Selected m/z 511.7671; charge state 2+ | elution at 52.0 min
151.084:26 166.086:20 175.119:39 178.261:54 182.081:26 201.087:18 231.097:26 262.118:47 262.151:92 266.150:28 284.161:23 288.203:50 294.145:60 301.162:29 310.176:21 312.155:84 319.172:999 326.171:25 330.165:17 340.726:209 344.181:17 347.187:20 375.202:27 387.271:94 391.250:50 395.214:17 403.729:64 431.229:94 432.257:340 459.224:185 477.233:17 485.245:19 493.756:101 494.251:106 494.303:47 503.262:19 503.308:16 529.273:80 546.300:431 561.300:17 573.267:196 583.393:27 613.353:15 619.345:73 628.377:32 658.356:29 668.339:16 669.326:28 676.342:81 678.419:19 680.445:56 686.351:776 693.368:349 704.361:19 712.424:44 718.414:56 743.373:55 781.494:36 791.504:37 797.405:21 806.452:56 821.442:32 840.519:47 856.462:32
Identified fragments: [(175.119, "y1 +R"), (319.172, "y3 +SG"), (432.257, "y4 +L"), (561.300, "y5 +E"), (704.361, "b6"), (301.162, "y3-H2O"), (573.267, "b5-H2O"), (686.351, "b6-H2O"), (312.155, "internal-ELS-H2O"), (330.165, "internal-ELS"), (477.233, "internal-SFLE")]
Assignment: NSFLELSGR [95%]
PTMs: none; Molecular formula: C44H71N13O15; Explained intensity: 44%; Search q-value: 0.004; Taxon: Homo sapiens; Neutral mass: 1021.520 Da
Further peaks fit a co-eluting peptide: TEIAVVVKY (2+), giving y1 182.081, b2 231.097, y2 310.176, b3 344.181, b6 613.353, y6 678.419, b7 712.424, y7 791.504, b8 840.519

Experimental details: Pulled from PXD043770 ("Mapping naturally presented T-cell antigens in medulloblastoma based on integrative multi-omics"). Species sampled: Homo sapiens. The peptides were not produced by a protease digestion step. For these measurements the instrument was Orbitrap Fusion Lumos and fragmentation was done by CID.